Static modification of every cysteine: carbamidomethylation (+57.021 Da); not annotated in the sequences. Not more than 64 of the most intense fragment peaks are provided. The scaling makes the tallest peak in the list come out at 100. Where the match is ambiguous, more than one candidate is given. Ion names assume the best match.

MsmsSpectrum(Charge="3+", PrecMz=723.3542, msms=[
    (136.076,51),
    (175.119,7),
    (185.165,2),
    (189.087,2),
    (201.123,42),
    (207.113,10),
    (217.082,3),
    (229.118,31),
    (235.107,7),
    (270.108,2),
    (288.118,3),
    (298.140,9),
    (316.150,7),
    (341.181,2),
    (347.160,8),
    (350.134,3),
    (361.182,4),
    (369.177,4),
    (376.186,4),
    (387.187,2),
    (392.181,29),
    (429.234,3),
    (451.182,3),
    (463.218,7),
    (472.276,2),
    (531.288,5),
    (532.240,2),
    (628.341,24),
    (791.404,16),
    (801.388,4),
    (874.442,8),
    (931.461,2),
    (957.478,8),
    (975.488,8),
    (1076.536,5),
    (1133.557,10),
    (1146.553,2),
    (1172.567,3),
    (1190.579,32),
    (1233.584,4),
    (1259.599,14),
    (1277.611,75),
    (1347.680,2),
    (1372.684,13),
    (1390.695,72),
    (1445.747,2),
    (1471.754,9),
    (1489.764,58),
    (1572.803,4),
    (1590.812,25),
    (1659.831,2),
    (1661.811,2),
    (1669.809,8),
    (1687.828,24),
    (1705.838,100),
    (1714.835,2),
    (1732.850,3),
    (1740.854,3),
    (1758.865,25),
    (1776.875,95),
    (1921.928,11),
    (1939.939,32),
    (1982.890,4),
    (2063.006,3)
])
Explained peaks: none made
What it could be: unassigned
Observed mass: 2167.041 Da

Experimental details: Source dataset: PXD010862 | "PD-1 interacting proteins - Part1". The origin of the sample is Mus musculus. Conditions of this sample: material: CD4+ effector T cells; extract: Strep-Tactin affinity purification of PD-1 complexes. Digested with trypsin. Tandem mass spectra were obtained on Orbitrap Fusion Lumos. Multiply charged fragments may be listed at their singly charged m/z, since the data were charge-deconvoluted.